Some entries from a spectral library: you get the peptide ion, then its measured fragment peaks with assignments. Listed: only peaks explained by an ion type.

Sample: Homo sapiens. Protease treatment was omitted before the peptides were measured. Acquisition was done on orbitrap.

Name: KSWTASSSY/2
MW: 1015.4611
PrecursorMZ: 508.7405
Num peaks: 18
84.081 325 K-NH3 immonium
136.076 653 Y immonium
159.076 101 AS internal
175.072 74 SS internal
182.082 999 y1
216.134 45 b2
251.103 126 y2-H2O
269.114 391 y2
274.118 46 SW internal
485.248 80 b4-H2O
556.286 59 b5-H2O
574.297 112 b5
643.318 71 b6-H2O
661.330 80 b6
730.350 135 b7-H2O
748.361 67 b7
817.378 110 b8-H2O
835.400 94 b8
Certainty: 0.99

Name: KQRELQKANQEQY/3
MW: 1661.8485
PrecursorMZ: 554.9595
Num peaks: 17
136.076 999 Y immonium
182.082 845 y1
239.152 35 b2-H2O
240.099 178 QE-H2O internal
243.109 57 NQ internal
258.110 47 QE internal
292.130 348 y2-H2O
293.112 542 y2-NH3
310.141 37 y2
548.818 64 b9 2+
612.837 45 b10 2+
655.384 93 b5
668.852 43 b11-NH3 2+
677.365 58 b11 2+
766.427 95 b6-NH3
783.446 395 b6
911.537 50 b7
Certainty: 0.99